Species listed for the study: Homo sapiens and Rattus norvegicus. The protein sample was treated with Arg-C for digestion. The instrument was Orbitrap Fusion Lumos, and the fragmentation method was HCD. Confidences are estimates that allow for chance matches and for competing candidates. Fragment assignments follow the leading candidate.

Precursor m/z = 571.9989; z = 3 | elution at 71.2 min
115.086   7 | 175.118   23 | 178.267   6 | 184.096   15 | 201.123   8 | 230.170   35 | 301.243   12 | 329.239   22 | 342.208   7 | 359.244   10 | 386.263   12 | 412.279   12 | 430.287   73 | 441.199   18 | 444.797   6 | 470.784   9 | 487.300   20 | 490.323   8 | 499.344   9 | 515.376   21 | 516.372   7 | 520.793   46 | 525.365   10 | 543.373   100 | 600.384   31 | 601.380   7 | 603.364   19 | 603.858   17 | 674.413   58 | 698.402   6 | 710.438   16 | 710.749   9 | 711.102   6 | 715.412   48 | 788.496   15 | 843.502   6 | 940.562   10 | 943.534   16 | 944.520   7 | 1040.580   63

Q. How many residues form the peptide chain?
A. The peptide has 12 residues.

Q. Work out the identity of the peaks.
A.
175.12  y1+ +R
359.24  y3+ +LA
487.30  y4+ +Q
600.38  y5+ +I
715.41  y6+ +D
943.53  y7+ +K(succ)
1040.58  y8+ +P
520.79  y8++
329.24  b1+ +(tmt)-V
430.29  b2+ +T
543.37  b3+ +I
674.41  b4+ +M
412.28  b2-H2O+
525.37  b3-H2O+
301.24  a1+
515.38  a3+
441.20  PK(succ)D internal
230.17  intact tag

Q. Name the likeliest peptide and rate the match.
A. (tmt)-VTIMPK(succ)DIQLAR (90%)